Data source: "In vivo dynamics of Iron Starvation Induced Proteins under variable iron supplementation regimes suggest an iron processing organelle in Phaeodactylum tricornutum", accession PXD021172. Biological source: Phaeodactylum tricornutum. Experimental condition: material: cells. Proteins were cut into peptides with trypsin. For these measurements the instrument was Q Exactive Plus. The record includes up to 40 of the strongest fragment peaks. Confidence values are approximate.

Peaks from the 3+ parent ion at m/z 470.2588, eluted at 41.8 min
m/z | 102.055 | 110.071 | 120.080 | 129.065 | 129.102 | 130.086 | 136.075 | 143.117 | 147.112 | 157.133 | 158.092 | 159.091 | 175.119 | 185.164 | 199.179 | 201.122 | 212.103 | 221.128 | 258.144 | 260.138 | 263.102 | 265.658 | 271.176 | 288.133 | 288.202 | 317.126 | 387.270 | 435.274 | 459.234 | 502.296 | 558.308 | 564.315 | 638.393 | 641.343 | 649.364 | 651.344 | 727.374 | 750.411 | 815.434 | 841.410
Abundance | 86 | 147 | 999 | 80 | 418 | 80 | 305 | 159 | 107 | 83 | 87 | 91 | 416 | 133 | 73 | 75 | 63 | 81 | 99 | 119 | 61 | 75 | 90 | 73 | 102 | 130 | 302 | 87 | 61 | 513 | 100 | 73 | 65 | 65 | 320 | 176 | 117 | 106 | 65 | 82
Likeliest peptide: KLC(+57.02)GVTTFDVIR
ID confidence: 99%
PTMs: carbamidomethylation on C3; Mass error: +0.1 ppm; Share of listed intensity explained: 55%; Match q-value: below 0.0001; Stretches of unproven order: K1-G4
Peak labels: y1 (175.119), y2 (288.202), y3 (387.270), y4 (502.296), y5 (649.364), y6 (750.411), b4 (459.234), b5 (558.308), y1-NH3 (158.092), y2-NH3 (271.176), b6-H2O (641.343), int. VT (201.122), int. GVT (258.144), int. FD (263.102), int. C(+57.02)GV (317.126), imm(F) (120.080)